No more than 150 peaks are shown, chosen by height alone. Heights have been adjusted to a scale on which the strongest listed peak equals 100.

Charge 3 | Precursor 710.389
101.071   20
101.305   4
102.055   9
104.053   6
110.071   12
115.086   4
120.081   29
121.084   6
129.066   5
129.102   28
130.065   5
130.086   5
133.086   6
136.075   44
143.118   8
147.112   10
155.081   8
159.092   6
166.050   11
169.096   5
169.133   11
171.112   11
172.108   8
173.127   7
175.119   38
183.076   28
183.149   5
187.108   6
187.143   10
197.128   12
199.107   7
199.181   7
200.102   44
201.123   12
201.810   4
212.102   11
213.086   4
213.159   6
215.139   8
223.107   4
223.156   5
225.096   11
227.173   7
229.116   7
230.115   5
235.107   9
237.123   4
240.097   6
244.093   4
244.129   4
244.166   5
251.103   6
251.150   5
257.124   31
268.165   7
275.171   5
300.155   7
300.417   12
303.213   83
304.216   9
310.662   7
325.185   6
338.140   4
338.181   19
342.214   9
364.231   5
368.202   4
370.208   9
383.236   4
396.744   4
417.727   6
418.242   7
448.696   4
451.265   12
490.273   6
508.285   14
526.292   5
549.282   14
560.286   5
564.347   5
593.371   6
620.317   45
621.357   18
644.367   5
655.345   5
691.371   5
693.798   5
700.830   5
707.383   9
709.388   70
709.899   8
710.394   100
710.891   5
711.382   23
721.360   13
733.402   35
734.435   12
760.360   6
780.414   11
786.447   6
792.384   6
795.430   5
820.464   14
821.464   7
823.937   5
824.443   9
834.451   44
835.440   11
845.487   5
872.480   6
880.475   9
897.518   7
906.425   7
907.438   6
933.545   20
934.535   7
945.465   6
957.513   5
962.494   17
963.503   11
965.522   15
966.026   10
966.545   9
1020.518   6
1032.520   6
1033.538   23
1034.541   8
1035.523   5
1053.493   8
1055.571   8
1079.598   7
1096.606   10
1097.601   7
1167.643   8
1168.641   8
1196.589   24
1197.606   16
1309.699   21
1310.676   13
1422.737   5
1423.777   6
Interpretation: AQGLISHIIYAQTLAMDKR
P(correct): 99%
Modifications: none
Chemical formula: C94H157N27O27S
Monoisotopic mass: 2128.1463 Da
Share of listed intensity explained: 55%
Backbone bonds with an ion: 17 of 18
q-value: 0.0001
Protein match: Glycine N-acyltransferase-like protein (Gm4952, Q5FW57)
Residues: 239-257
Neutral mass: 2128.145 Da
Order taken from the database: A1-Q2
Peaks accounted for: 175.119 [y1] | 303.213 [y2] | 418.242 [y3] | 549.282 [y4] | 620.317 [y5] | 310.662 [y5²⁺] | 733.402 [y6] | 834.451 [y7] | 417.727 [y7²⁺] | 962.494 [y8] | 1033.538 [y9] | 1196.589 [y10] | 1309.699 [y11] | 655.345 [y11²⁺] | 780.414 [y13²⁺] | 823.937 [y14²⁺] | 880.475 [y15²⁺] | 965.522 [y17²⁺] | 200.102 [b2] | 257.124 [b3] | 370.208 [b4] | 707.383 [b7] | 820.464 [b8] | 933.545 [b9] | 1096.606 [b10] | 1167.643 [b11] | 945.465 [y8-NH3] | 183.076 [b2-NH3] | 240.097 [b3-NH3] | 1079.598 [b10-NH3] | 172.108 [a2] | 342.214 [a4] | 143.118 [internal-GL-CO] | 171.112 [internal-GL] | 173.127 [internal-IS-CO] | 187.143 [internal-TL-CO] | 197.128 [internal-TL-H2O] | 199.181 [internal-LI-CO] | 201.123 [internal-IS] | 215.139 [internal-TL] | 223.156 [internal-HI-CO] | 225.096 [internal-SH] | 227.173 [internal-LI] | 235.107 [internal-YA] | 244.129 [internal-DK] | 251.150 [internal-HI] | 338.181 [internal-ISH] | 364.231 [internal-HII] | 451.265 [internal-LISH] | 101.071 [Imm-Q] | 104.053 [Imm-M] | 110.071 [Imm-H] | 136.075 [Imm-Y] | 304.216 [y2 13C] | 821.464 [b8 13C] | 824.443 [y14²⁺ 13C] | 963.503 [y8 13C] | 966.026 [y17²⁺ 13C] | 1034.541 [y9 13C] | 1097.601 [b10 13C] | 1168.641 [b11 13C]

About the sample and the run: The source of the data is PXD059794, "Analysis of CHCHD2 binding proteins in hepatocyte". The specimen is from Mus musculus. The proteins underwent trypsin digestion. The instrument in this experiment was Q Exactive HF.